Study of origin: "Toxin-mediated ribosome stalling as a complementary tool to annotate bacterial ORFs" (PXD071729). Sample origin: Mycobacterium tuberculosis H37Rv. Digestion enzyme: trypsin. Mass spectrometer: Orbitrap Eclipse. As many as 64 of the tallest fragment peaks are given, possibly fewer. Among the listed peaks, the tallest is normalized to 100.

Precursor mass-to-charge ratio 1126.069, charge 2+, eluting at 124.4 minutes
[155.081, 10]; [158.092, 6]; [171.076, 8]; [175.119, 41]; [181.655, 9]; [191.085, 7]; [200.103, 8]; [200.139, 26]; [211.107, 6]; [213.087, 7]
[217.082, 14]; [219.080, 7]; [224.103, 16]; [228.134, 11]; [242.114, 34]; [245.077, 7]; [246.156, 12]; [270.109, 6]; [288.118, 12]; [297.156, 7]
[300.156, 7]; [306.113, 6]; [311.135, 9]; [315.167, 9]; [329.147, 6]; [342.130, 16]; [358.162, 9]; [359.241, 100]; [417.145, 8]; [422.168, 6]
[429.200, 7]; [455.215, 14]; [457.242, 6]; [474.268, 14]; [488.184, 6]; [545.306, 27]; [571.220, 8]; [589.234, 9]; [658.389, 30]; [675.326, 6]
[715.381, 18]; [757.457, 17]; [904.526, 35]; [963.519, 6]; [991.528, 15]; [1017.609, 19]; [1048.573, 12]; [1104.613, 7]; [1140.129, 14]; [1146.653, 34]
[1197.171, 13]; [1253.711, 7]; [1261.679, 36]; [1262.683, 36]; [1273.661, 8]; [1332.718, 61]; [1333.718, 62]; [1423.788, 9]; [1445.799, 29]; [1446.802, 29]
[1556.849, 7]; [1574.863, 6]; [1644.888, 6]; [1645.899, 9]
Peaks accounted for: y1 = 175.119, y2 = 246.156, y3 = 359.241, y4 = 474.268, y5 = 545.306, y6 = 658.389, y7 = 757.457, y8 = 904.526, y9 = 1017.609, y10 = 1146.653, y11 = 1261.679, y12 = 1332.718, y13 = 1445.799, y15 = 1644.888, y1-17 = 158.092, y4-17 = 457.242, b2-18 = 155.081, b3-18 = 242.114, b6-18 = 589.234, int. SM-28 = 191.085, int. AQ = 200.103, int. SE = 217.082, int. SM = 219.080, int. DE = 245.077, int. SEA-18 = 270.109, int. SEA = 288.118, int. LAD = 300.156, int. SMS = 306.113, int. EAQ-18 = 311.135, int. EAQ = 329.147, int. DEI = 358.162, int. LADE = 429.200, y11 isotope = 1262.683, y12 isotope = 1333.718, y13 isotope = 1446.802, y15 isotope = 1645.899
Call: ATSMSEAQLADEIFVIADLAR
P(correct): 99%
Modifications: none
Calculated monoisotopic mass: 2250.1202 Da
Backbone bonds with an ion: 14 of 20
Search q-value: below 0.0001
Precursor neutral mass: 2250.123 Da